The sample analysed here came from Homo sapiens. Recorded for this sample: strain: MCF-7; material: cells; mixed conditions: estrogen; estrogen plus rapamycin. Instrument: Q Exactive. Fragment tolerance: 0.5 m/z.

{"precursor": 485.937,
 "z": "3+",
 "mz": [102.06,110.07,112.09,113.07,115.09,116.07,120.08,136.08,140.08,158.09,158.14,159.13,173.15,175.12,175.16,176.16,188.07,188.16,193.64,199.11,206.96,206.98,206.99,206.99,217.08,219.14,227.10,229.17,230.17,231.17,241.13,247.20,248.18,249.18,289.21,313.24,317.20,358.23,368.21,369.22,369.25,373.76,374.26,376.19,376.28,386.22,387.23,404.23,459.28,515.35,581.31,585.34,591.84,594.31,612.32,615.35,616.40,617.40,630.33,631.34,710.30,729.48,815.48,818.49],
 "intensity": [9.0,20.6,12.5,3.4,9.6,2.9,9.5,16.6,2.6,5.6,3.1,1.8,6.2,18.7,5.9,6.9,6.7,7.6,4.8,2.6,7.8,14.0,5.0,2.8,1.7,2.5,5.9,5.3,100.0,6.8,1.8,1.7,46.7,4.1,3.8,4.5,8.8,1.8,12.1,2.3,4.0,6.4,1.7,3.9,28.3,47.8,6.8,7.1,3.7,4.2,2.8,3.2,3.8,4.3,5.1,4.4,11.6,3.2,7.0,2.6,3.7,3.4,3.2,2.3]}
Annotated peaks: [(175.12, "y1 +R"), (289.21, "y2 +N"), (404.23, "y3 +D"), (373.76, "y6++ +GER"), (386.22, "b1 +(tmt)-R")]
Peptide candidates:
  (tmt)-RPRAGERDNR [55%]
Measured neutral mass: 1454.789 Da